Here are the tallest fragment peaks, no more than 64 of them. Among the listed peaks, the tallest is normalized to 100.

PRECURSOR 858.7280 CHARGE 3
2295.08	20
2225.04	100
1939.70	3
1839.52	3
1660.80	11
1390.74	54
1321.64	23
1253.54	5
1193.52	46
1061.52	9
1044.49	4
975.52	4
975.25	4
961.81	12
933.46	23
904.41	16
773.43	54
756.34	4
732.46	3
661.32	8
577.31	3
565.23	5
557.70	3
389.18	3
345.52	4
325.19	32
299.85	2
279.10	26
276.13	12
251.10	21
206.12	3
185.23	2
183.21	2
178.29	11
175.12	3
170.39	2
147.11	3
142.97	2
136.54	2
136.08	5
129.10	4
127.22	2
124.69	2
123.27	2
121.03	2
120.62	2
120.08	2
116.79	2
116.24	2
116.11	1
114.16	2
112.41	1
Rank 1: DYAPDQSHPEIPYQC[+57.0215]PVTFGPR
Reliability: good
PTMs: carbamidomethylation on C15; Molecular formula: C115H164N30O36S; Precursor error: -0.9 ppm; Explained intensity: 53%; Cleavages seen: 9 of 21; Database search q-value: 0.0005; Source protein: Interferon regulatory factor 4 (Irf4, Q64287); Residues: 180-201; Stretches of unproven order: D1-Y2, P4-H8, P9-I11, P12-Y13, P16-V17, T18-P21
Ion assignments: 120.08 [immonium F], 136.08 [immonium Y], 175.12 [y1+], 251.10 [a2+], 279.10 [b2+], 389.18 [PYQ internal], 565.23 [PDQSH internal], 577.31 [y5+], 661.32 [y11++], 773.43 [y7+], 933.46 [y8+], 1044.49 [y9-NH3+], 1061.52 [y9+], 1253.54 [b11+], 1321.64 [y11+], 1660.80 [y14+], 2225.04 [y19+]

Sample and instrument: Organism: Mus musculus. The sample: material: CD4+ effector T cells; extract: Strep-Tactin affinity purification of PD-1 complexes. The digest was prepared with trypsin. Analysis was carried out on Orbitrap Fusion Lumos. Charge deconvolution was applied to those fragments whose charge was readable.